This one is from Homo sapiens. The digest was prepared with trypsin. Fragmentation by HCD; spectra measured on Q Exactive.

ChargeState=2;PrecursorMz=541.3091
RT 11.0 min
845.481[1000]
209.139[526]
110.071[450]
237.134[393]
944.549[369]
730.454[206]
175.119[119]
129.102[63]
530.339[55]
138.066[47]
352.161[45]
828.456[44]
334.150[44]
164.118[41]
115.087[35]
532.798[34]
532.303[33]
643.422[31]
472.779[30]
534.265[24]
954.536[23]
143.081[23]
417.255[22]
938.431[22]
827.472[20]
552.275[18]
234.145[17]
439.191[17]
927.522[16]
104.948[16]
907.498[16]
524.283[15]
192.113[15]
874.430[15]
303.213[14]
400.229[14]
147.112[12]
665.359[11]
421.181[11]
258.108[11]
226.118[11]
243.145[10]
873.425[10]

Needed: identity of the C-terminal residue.
Arginine (R).

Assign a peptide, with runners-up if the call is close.
HVDSIINKR
Est. probability: 0.99

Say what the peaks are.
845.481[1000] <y7>
209.139[526] <a2>
110.071[450] <imm(H)>
237.134[393] <b2>
944.549[369] <y8>
730.454[206] <y6>
175.119[119] <y1>
129.102[63] <?>
530.339[55] <y4>
138.066[47] <?>
352.161[45] <b3>
828.456[44] <y7-NH3>
334.150[44] <b3-H2O>
164.118[41] <?>
115.087[35] <?>
532.798[34] <precursor-NH3^2+>
532.303[33] <precursor-H2O^2+>
643.422[31] <y5>
472.779[30] <y8^2+>
534.265[24] <b5-H2O>
954.536[23] <?>
143.081[23] <?>
417.255[22] <y3>
938.431[22] <?>
827.472[20] <y7-H2O>
552.275[18] <b5>
234.145[17] <?>
439.191[17] <b4>
927.522[16] <y8-NH3>
104.948[16] <?>
907.498[16] <b8>
524.283[15] <a5>
192.113[15] <?>
874.430[15] <?>
303.213[14] <y2>
400.229[14] <y3-NH3>
147.112[12] <?>
665.359[11] <b6>
421.181[11] <b4-H2O>
258.108[11] <?>
226.118[11] <?>
243.145[10] <int(NK)>
873.425[10] <?>